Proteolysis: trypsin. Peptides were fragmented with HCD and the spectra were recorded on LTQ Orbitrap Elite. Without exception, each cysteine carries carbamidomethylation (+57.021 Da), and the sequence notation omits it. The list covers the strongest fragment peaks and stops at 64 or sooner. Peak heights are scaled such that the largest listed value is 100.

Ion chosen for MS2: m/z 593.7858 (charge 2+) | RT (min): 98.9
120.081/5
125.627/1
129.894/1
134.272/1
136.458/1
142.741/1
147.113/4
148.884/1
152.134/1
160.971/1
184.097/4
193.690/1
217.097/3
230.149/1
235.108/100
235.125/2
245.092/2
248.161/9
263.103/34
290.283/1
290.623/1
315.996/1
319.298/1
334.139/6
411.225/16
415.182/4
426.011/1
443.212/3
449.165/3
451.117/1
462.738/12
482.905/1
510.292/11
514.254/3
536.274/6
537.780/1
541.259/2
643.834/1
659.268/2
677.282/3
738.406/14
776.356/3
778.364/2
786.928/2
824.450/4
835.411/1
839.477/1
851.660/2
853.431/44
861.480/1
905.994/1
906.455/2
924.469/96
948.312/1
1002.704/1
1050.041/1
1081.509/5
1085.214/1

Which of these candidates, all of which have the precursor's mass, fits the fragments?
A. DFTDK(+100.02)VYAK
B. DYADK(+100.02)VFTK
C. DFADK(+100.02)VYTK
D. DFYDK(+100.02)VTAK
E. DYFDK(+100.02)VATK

(C)
Matched ions (b and y): 5 for A, 3 for B, 13 for C, 5 for D and 3 for E.

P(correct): 99%
Peaks accounted for:
imm(F) 120.081
y1 147.113
y2-H2O 230.149
a2 235.108
b2-H2O 245.092
y2 248.161
b2 263.103
b3 334.139
y3 411.225
ADK(+100.02) internal 415.182
DK(+100.02)V internal 443.212
b4 449.165
y7++ 462.738
y4 510.292
ADK(+100.02)V internal 514.254
y8++ 536.274
b5-H2O 659.268
b5 677.282
y5 738.406
y6 853.431
y7-H2O 906.455
y7 924.469